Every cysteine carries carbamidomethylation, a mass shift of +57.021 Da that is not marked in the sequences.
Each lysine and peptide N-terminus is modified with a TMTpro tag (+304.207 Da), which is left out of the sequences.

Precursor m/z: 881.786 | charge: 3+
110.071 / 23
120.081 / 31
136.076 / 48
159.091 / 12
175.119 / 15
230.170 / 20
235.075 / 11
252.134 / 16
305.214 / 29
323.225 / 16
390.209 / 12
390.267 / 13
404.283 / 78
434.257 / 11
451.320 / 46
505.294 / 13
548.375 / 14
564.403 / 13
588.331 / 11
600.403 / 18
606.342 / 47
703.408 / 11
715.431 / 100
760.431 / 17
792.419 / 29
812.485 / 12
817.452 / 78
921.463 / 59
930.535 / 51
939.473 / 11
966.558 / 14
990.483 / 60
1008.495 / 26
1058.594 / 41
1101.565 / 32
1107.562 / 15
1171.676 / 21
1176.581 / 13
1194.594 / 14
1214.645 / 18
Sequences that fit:
  EATWESVSMM[Oxidation]LQLGGTVIGSAR	toss-up, 55%
  EATWESVSM[Oxidation]MLQLGGTVIGSAR	toss-up, 40%
Measured neutral mass: 2642.336 Da
What each peak is under the best match: y9 at 817.452 | b6-H2O at 990.483 | b5 at 921.463 | y10 at 930.535 | b3 at 606.342 | y11 at 1058.594 | b4 at 792.419 | intact tag at 305.214 | b6 at 1008.495 | y12 at 1171.676 | y8 at 760.431 | b7 at 1107.562 | y1 at 175.119 | b8 at 1194.594 | b8-H2O at 1176.581 | b2 at 505.294 | y4 at 390.209 | W immonium at 159.091 | b3-H2O at 588.331 | y7 at 703.408 | b1 at 434.257

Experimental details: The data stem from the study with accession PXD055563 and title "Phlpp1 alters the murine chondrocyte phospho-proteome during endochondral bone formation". Sampled organism(s): Mus musculus. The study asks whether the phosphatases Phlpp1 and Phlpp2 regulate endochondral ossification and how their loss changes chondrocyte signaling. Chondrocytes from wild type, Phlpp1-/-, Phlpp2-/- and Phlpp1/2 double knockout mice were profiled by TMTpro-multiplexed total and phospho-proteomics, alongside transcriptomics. Sample conditions: material: chondrocytes; extract: total protein (unenriched); fraction: 06. Protein cleavage by trypsin. The mass spectrometer was Orbitrap Fusion Lumos.